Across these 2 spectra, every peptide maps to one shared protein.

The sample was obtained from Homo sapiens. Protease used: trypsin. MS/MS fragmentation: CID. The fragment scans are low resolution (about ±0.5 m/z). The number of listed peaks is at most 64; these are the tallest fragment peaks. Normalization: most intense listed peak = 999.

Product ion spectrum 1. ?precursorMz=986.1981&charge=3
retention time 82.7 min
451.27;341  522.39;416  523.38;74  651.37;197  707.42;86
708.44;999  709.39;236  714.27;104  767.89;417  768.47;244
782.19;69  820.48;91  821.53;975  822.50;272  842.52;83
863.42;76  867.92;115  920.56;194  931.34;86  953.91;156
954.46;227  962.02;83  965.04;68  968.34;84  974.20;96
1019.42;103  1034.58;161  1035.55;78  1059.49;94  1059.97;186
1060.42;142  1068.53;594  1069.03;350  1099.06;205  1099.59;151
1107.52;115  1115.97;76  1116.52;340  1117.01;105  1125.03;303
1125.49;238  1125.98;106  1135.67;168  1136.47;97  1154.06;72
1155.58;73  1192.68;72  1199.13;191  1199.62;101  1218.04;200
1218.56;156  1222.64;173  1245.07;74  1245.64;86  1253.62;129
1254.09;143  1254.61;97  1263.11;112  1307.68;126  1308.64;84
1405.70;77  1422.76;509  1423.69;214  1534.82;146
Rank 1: NGFIQSLK(+304.21)DDPSQSTNVLGEAK(+304.21) 0.99
Labelled peaks:
451.27;341(y1)  522.39;416(y2)  523.38;74(y2+i)  651.37;197(y3)  707.42;86(?)
708.44;999(y4)  709.39;236(y4+i)  714.27;104(?)  767.89;417(y12²⁺)  768.47;244(?)
782.19;69(?)  820.48;91(?)  821.53;975(y5)  822.50;272(y5+i)  842.52;83(y18³⁺)
863.42;76(?)  867.92;115(b13²⁺)  920.56;194(y6)  931.34;86(?)  953.91;156(?)
954.46;227(?)  962.02;83(b15²⁺)  965.04;68(?)  968.34;84(?)  974.20;96(?)
1019.42;103(b16²⁺)  1034.58;161(y7)  1035.55;78(y7+i)  1059.49;94(b17-H2O²⁺)  1059.97;186(?)
1060.42;142(?)  1068.53;594(b17²⁺)  1069.03;350(?)  1099.06;205(y15²⁺)  1099.59;151(?)
1107.52;115(?)  1115.97;76(b18-H2O²⁺)  1116.52;340(?)  1117.01;105(?)  1125.03;303(b18²⁺)
1125.49;238(?)  1125.98;106(?)  1135.67;168(y8)  1136.47;97(?)  1154.06;72(b19²⁺)
1155.58;73(y16²⁺)  1192.68;72(b8)  1199.13;191(y17²⁺)  1199.62;101(?)  1218.04;200(b20²⁺)
1218.56;156(?)  1222.64;173(y9)  1245.07;74(?)  1245.64;86(?)  1253.62;129(b21²⁺)
1254.09;143(?)  1254.61;97(?)  1263.11;112(y18²⁺)  1307.68;126(b9)  1308.64;84(b9+i)
1405.70;77(b10-NH3)  1422.76;509(b10)  1423.69;214(b10+i)  1534.82;146(y12)

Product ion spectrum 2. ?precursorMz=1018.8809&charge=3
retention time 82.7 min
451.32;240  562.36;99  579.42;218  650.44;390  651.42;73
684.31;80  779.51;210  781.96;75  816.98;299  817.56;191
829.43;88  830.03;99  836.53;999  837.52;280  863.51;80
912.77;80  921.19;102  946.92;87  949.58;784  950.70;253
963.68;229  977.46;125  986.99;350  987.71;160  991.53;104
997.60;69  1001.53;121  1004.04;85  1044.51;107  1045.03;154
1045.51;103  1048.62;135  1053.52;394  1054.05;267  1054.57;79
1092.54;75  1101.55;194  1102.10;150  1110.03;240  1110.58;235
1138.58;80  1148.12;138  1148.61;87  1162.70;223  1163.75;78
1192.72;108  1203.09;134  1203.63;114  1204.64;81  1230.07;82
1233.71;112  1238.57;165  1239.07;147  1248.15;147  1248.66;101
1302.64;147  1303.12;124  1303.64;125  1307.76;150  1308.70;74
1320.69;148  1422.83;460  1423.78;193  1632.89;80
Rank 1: NGFIQSLK(+304.21)DDPSQSANVLGEAQK(+304.21) 0.99
Labelled peaks:
451.32;240(y1)  562.36;99(y2-NH3)  579.42;218(y2)  650.44;390(y3)  651.42;73(y3+i)
684.31;80(?)  779.51;210(y4)  781.96;75(?)  816.98;299(y13²⁺)  817.56;191(?)
829.43;88(?)  830.03;99(?)  836.53;999(y5)  837.52;280(y5+i)  863.51;80(?)
912.77;80(?)  921.19;102(?)  946.92;87(b15²⁺)  949.58;784(y6)  950.70;253(y6+i)
963.68;229(?)  977.46;125(?)  986.99;350(?)  987.71;160(?)  991.53;104(?)
997.60;69(?)  1001.53;121(?)  1004.04;85(b16²⁺)  1044.51;107(?)  1045.03;154(?)
1045.51;103(?)  1048.62;135(y7)  1053.52;394(b17²⁺)  1054.05;267(?)  1054.57;79(?)
1092.54;75(?)  1101.55;194(?)  1102.10;150(?)  1110.03;240(b18²⁺)  1110.58;235(?)
1138.58;80(b19²⁺)  1148.12;138(y16²⁺)  1148.61;87(?)  1162.70;223(y8)  1163.75;78(y8+i)
1192.72;108(b8)  1203.09;134(b20²⁺)  1203.63;114(?)  1204.64;81(?)  1230.07;82(?)
1233.71;112(y9)  1238.57;165(b21²⁺)  1239.07;147(?)  1248.15;147(y18²⁺)  1248.66;101(?)
1302.64;147(b22²⁺)  1303.12;124(?)  1303.64;125(?)  1307.76;150(b9)  1308.70;74(b9+i)
1320.69;148(y10)  1422.83;460(b10)  1423.78;193(b10+i)  1632.89;80(y13)

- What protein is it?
  Immunoglobulin G-binding protein A (spa, P38507, Staphylococcus aureus).

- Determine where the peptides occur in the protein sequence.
  NGFIQSLKDDPSQSANVLGEAQK (62-84), NGFIQSLKDDPSQSTNVLGEAK (123-144).

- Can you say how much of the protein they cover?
  45 of 508 residues covered (9%).